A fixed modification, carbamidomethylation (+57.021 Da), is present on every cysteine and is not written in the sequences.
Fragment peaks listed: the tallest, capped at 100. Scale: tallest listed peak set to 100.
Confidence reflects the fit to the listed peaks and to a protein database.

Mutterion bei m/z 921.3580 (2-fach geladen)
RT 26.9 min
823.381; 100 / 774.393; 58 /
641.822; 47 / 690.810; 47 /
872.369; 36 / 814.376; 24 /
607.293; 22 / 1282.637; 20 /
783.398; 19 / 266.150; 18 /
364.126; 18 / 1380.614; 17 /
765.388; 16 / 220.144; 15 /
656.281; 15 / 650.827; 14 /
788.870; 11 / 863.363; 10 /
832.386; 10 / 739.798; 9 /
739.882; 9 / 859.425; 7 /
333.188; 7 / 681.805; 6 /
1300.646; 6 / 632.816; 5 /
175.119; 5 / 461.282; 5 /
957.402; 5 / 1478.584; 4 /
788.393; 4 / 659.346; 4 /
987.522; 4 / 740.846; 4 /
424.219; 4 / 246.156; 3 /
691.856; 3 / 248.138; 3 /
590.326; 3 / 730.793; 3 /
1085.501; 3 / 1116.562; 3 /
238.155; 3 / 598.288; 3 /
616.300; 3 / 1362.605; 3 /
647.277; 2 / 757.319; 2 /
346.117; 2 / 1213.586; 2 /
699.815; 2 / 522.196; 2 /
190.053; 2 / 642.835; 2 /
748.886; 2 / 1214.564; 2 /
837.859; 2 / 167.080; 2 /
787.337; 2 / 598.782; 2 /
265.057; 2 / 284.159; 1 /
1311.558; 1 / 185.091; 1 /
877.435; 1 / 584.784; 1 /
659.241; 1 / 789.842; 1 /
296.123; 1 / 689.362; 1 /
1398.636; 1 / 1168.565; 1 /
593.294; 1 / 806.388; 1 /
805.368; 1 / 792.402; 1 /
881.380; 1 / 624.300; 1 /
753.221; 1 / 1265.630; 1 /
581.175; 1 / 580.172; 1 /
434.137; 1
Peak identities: 175.119 -> y1 +R, 246.156 -> y2 +A, 333.188 -> y3 +S, 461.282 -> y4 +K, 590.326 -> y5 +E, 757.319 -> y6 +S[Phospho], 957.402 -> y8 +AE, 1085.501 -> y9 +K, 1478.584 -> y12 +PS[Phospho]E, 739.798 -> y12++, 837.859 -> y14++ +PV, 265.057 -> b2 +S[Phospho]P, 364.126 -> b3 +V, 659.346 -> y6-H3PO4, 788.393 -> y7-H3PO4, 859.425 -> y8-H3PO4, 987.522 -> y9-H3PO4, 1116.562 -> y10-H3PO4, 1380.614 -> y12-H3PO4, 690.810 -> y12-H3PO4++, 730.793 -> y12-H2O++, 788.870 -> y14-H3PO4++, 167.080 -> b2-H3PO4, 266.150 -> b3-H3PO4, 346.117 -> b3-H2O, 659.241 -> b6-H3PO4, 787.337 -> b7-H3PO4, 872.369 -> p-H3PO4++, 522.196 -> PS[Phospho]EK internal
Candidates:
- S[Phospho]PVPS[Phospho]EKAES[Phospho]EKSAR	very high
Elemental formula: C66H115N20O35P3 | Theoretical neutral mass: 1840.7047 Da | Error: -1.7 ppm | Protein match: Neurofilament protein (NF220, Q25388)

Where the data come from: Organisms in this study: Homo sapiens and Doryteuthis pealeii. The peptides come from proteins digested with trypsin. Recorded with HCD fragmentation (instrument: Orbitrap Exploris 480).